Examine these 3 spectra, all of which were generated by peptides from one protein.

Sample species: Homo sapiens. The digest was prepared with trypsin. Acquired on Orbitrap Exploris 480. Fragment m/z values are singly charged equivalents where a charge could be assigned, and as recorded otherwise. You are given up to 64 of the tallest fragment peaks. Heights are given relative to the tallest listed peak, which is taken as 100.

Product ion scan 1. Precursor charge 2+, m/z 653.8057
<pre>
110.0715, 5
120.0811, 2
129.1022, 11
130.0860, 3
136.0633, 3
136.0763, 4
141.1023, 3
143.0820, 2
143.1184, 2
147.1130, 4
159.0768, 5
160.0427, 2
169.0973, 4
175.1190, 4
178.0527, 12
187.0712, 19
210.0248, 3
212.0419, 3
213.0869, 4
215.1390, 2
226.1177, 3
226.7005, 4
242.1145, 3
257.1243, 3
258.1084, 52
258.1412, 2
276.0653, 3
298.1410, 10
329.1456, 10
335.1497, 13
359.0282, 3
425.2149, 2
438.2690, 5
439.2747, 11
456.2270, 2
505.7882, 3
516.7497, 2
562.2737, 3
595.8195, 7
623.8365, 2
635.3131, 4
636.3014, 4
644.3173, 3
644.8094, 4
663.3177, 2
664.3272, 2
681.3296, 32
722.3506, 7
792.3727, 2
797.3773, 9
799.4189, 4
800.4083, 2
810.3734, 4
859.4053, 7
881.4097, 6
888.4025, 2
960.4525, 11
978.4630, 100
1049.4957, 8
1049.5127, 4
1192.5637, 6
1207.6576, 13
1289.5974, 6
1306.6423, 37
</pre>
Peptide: DAAAPAEPQAQHT (0.99)
Ion assignments:
110.0715	imm H
141.1023	AP-CO internal
143.0820	AA internal
159.0768	a2+
169.0973	AP internal
187.0712	b2+
226.1177	PQ internal
257.1243	y2+
258.1084	b3+
298.1410	PAE internal
329.1456	b4+
425.2149	PQAQ internal
562.2737	PQAQH internal
663.3177	y6-H2O+
681.3296	y6+
810.3734	y7+
881.4097	y8+
960.4525	y9-H2O+
978.4630	y9+
1049.4957	y10+

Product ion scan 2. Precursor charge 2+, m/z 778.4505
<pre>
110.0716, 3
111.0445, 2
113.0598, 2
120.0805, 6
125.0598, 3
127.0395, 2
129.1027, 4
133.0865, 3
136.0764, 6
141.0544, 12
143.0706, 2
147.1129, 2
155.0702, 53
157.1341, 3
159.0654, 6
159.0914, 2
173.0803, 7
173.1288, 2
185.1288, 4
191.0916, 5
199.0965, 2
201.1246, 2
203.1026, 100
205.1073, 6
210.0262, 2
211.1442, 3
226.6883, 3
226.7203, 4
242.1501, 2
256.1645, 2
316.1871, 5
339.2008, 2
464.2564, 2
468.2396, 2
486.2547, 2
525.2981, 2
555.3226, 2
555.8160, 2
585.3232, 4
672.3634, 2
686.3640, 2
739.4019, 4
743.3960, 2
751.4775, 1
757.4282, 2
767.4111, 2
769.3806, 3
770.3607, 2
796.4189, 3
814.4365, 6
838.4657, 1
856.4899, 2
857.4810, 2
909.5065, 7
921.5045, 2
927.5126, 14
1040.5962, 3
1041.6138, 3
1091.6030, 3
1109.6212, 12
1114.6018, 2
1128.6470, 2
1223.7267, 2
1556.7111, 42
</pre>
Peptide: ALATEVTAGLLSLLPS (0.99)
Ion assignments:
157.1341	a2+
173.1288	VT-CO internal
185.1288	b2+
201.1246	VT internal
203.1026	y2+
211.1442	LP internal
242.1501	AGL internal
256.1645	b3+
316.1871	y3+
339.2008	b4-H2O+
468.2396	b5-H2O+
486.2547	b5+
585.3232	b6+
686.3640	b7+
739.4019	b8-H2O+
796.4189	b9-H2O+
814.4365	b9+
909.5065	b10-H2O+
927.5126	b10+
1040.5962	b11+
1109.6212	b12-H2O+

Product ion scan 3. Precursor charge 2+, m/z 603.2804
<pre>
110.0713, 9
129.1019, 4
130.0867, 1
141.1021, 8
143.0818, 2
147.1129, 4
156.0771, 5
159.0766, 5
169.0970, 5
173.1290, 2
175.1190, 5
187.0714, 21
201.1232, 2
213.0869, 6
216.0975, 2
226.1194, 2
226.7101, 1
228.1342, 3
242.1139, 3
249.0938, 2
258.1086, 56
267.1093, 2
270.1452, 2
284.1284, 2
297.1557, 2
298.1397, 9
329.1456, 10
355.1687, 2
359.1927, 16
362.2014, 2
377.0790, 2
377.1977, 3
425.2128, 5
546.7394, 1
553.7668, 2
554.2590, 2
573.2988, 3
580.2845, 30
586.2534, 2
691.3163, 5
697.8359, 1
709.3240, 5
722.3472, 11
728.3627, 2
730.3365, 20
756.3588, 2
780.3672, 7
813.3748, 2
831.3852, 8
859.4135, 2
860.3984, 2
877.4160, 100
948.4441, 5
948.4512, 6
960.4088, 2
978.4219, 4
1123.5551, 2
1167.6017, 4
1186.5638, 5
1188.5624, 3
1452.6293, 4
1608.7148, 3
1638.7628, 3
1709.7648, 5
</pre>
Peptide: DAAAPAEPQAQH (0.99)
Ion assignments:
110.0713	imm H
141.1021	AP-CO internal
143.0818	AA internal
156.0771	y1+
159.0766	a2+
169.0970	AP internal
187.0714	b2+
226.1194	PQ internal
258.1086	b3+
267.1093	y2-NH3+
297.1557	PQA internal
298.1397	PAE internal
329.1456	b4+
355.1687	y3+
425.2128	PQAQ internal
580.2845	y5+
691.3163	y6-H2O+
709.3240	y6+
780.3672	y7+
859.4135	y8-H2O+
877.4160	y8+
948.4512	y9+

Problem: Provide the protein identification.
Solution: Wolframin (WFS1, O76024).

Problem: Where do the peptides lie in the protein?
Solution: DAAAPAEPQAQH (56-67), DAAAPAEPQAQHT (56-68), ALATEVTAGLLSLLPS (458-473).

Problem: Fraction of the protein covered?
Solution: They cover 3% of the protein, 29 of its 890 residues.